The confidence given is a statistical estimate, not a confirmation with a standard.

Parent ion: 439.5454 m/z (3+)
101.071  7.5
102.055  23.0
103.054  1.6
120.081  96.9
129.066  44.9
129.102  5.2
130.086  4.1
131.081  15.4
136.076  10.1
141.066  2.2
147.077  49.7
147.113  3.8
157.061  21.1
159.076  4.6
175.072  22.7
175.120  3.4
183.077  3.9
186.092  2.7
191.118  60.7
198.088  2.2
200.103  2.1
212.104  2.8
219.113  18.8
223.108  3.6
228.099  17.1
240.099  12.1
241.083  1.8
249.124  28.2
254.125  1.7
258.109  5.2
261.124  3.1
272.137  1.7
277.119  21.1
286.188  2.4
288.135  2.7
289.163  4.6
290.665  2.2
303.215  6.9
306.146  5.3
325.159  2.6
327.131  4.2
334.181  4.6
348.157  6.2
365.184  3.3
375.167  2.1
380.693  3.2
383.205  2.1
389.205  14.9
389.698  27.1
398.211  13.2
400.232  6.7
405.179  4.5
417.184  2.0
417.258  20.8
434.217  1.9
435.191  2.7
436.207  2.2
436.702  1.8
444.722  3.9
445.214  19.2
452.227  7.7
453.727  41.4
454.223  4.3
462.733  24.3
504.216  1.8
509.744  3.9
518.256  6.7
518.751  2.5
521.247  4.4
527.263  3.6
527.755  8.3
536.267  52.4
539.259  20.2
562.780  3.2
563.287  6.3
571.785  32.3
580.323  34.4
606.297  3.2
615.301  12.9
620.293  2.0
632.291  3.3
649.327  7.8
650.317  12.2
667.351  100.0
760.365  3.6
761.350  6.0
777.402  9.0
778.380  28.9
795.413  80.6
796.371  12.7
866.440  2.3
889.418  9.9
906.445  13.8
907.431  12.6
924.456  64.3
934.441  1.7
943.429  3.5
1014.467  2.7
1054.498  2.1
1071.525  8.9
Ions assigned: Q immonium at 101.071; E immonium at 102.055; F immonium at 120.081; y1-H2O at 129.102; y1-NH3 at 130.086; int(SA-CO) at 131.081; Y immonium at 136.076; int(SA-H2O) at 141.066; a2 at 147.077; y1 at 147.113; b2-H2O at 157.061; int(SA) at 159.076; b2 at 175.072; int(AF-CO) at 191.118; int(AF) at 219.113; b3-H2O at 228.099; int(EQ-H2O) at 240.099; int(FE-CO) at 249.124; int(EQ) at 258.109; int(FE) at 277.119; y2-NH3 at 286.188; int(SAF-H2O) at 288.135; y4++ at 290.665; y2 at 303.215; int(SAF) at 306.146; y5++ at 334.181; int(AFE) at 348.157; b4-H2O at 375.167; y6-H2O++ at 389.205; y6-NH3++ at 389.698; y6++ at 398.211; y3-NH3 at 400.232; int(FEQ) at 405.179; y3 at 417.258; int(YNR) at 434.217; int(SAFE) at 435.191; y7-H2O++ at 453.727; y7-NH3++ at 454.223; y7++ at 462.733; b5-H2O at 504.216; int(SYNR) at 521.247; y8-H2O++ at 527.263; y8-NH3++ at 527.755; y8++ at 536.267; y9-H2O++ at 562.780; y9++ at 571.785; y4 at 580.323; y10-H2O++ at 606.297; y10++ at 615.301; y5 at 667.351; y6-H2O at 777.402; y6-NH3 at 778.380; y6 at 795.413; y7-H2O at 906.445; y7-NH3 at 907.431; y7 at 924.456; y8-NH3 at 1054.498; y8 at 1071.525
Ranked matches:
* SSAFEQSYNRK, probability 99%
Modifications: none
Formula: C56H85N17O20
Monoisotopic mass: 1315.6157 Da
Precursor error: -1.0 ppm
Intensity explained: 82%
Bond coverage: 10 of 10
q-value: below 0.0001
Precursor neutral mass: 1315.614 Da

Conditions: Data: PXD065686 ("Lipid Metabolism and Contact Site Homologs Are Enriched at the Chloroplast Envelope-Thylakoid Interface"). The sample was prepared from Lathyrus oleraceus. Sample conditions: material: chloroplast membrane fraction; extract: sucrose gradient membrane fraction, in-gel tryptic digest. Proteins were cut into peptides with trypsin. The instrument used was Orbitrap Eclipse.